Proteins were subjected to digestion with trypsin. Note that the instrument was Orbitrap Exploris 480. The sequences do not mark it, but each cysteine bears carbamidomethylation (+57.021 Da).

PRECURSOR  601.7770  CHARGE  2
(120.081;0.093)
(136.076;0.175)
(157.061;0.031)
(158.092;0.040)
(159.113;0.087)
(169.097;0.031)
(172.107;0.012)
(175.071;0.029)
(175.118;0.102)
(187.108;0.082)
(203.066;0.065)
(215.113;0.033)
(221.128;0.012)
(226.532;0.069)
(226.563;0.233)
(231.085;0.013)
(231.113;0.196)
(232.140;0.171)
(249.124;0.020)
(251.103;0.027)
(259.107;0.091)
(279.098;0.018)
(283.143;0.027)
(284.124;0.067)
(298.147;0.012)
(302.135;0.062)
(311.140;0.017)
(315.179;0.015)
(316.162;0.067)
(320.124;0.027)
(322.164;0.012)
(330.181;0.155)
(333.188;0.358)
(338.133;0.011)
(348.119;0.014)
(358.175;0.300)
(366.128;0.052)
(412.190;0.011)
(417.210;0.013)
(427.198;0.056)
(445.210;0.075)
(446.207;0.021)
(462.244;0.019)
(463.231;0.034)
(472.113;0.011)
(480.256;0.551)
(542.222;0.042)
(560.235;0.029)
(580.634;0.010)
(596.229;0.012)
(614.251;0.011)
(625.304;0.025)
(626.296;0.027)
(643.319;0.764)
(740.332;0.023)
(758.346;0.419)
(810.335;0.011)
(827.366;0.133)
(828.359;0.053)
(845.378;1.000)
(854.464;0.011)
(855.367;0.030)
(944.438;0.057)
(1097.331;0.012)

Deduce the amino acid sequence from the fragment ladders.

The neutral mass is 1201.539 Da for the 2+ precursor at m/z 601.7770.

y ions: C-terminus first, starting mass water plus a proton (19.018):
y1 175.118: +156.100 = R
y2 232.140: +57.022 = G
y3 333.188: +101.048 = T
y4 480.256: +147.068 = F
y5 643.319: +163.063 = Y
y6 758.346: +115.027 = D
y7 845.378: +87.032 = S
y8 944.438: +99.060 = V
Beyond the last y ion, up to the whole peptide (MH+): 258.11 = a gap that this step does not resolve

Here is the b series, read from the N-terminus and starting from a proton (1.007):
b2 259.107: +258.100 = maybe E + E
b3 358.175: +99.068 = V
b4 445.210: +87.035 = S
b5 560.235: +115.025 = D

Together the steps give <258.100>VSDYFTGR, with each open stretch written as its mass.

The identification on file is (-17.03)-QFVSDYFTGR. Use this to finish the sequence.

258.100 Da is (-17.03)-QF, whose residues add up to 258.100.
The whole peptide comes to 1201.540 Da, against 1201.539 measured.

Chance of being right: 0.99
Peak assignments: F immonium at 120.081, Y immonium at 136.076, y1-NH3 at 158.092, int VS-CO at 159.113, int VS-H2O at 169.097, int SD-CO at 175.071, y1 at 175.118, int VS at 187.108, int SD at 203.066, y2-NH3 at 215.113, int FT-CO at 221.128, a2 at 231.113, y2 at 232.140, int FT at 249.124, int DY-CO at 251.103, b2 at 259.107, int DY at 279.098, int YF-CO at 283.143, int VSD-H2O at 284.124, int VSD at 302.135, int YF at 311.140, y3-H2O at 315.179, y3-NH3 at 316.162, y5^2 at 322.164, a3 at 330.181, y3 at 333.188, int SDY-H2O at 348.119, b3 at 358.175, int SDY at 366.128, a4 at 417.210, b4-H2O at 427.198, b4 at 445.210, y4-H2O at 462.244, y4-NH3 at 463.231, y4 at 480.256, b5-H2O at 542.222, b5 at 560.235, y5-H2O at 625.304, y5-NH3 at 626.296, y5 at 643.319, y6-H2O at 740.332, y6 at 758.346, y7-H2O at 827.366, y7 at 845.378, y8 at 944.438